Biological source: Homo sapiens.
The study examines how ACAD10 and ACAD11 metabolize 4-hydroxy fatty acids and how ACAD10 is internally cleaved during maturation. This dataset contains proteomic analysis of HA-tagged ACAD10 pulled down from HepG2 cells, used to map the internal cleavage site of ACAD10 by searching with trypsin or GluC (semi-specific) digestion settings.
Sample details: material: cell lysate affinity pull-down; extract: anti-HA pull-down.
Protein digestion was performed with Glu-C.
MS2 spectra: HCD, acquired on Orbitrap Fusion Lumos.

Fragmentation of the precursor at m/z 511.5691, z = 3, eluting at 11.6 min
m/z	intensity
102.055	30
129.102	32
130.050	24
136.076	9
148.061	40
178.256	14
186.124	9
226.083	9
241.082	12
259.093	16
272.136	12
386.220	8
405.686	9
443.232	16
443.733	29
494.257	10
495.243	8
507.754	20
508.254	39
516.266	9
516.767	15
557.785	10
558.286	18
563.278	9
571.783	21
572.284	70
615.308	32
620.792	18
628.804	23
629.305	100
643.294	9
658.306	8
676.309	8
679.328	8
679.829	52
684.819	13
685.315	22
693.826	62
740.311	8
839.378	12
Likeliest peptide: RDLQTRDEQNEE
Reliability: almost certain
Could also be: -
Modified residues: none
Theoretical neutral mass: 1531.6863 Da
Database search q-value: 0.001
Protein: Myosin-10 (MYH10, P35580)
Protein positions: 1578-1589
Species: Homo sapiens
Precursor neutral mass: 1531.685 Da
Residues whose order the peaks leave open: R1-D2, L3-D7
Identified fragments: immonium E 102.055, y1-H2O 130.050, y1 148.061, y2-H2O 259.093, b2 272.136, b7 2+ 443.232, b8 2+ 507.754, b9 2+ 571.783, b10 2+ 628.804, b11-NH3 2+ 684.819, b11-NH3 2+ iso1 685.315